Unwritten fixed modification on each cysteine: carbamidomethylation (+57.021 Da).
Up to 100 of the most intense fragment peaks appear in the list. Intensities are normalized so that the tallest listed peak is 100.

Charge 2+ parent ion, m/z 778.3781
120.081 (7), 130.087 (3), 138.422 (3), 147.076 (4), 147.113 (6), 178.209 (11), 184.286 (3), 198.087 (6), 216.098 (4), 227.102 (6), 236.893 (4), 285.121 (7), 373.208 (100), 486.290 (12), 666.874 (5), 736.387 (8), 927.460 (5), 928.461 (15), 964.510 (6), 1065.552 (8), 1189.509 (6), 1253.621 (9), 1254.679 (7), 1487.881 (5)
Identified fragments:
m/z 147.113: y1 +K
m/z 373.208: y3 +PE
m/z 486.290: y4 +I
m/z 736.387: y6 +SY
m/z 964.510: y8 +DL
m/z 1065.552: y9 +T
m/z 1253.621: y11 +ST
m/z 130.087: y1-NH3
m/z 285.121: b3-H2O
m/z 147.076: a2
m/z 198.087: int(SQ-H2O)
m/z 216.098: int(SQ)
m/z 227.102: int(PE)
Assignment: SSQSTTDLSYIPEK
Match probability: 0.99
Not ruled out: none
Molecular formula: C66H106N16O27
Precursor mass error: +0.2 ppm
Intensity explained: 71%
Order not fixed by the main ion series: S1-Q3, S4-T5, D7-L8, S9-Y10, P12-E13

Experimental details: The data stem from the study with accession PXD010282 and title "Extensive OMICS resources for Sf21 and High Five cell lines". Species in the dataset: Spodoptera frugiperda and Trichoplusia ni. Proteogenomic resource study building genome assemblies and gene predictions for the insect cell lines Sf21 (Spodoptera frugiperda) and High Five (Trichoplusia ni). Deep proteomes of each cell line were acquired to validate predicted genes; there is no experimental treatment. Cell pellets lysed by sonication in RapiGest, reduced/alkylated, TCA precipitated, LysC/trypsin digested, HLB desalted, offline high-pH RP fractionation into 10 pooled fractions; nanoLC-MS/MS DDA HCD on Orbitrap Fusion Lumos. Conditions of this sample: strain: High Five; material: cells; extract: tryptic peptides, high pH reversed-phase prefractionated; method: MaxQuant Andromeda peak list, HCD FTMS. Protein digestion was performed with trypsin. Peaks come from MaxQuant's processed lists, in which most multiply charged fragments are given as 1+.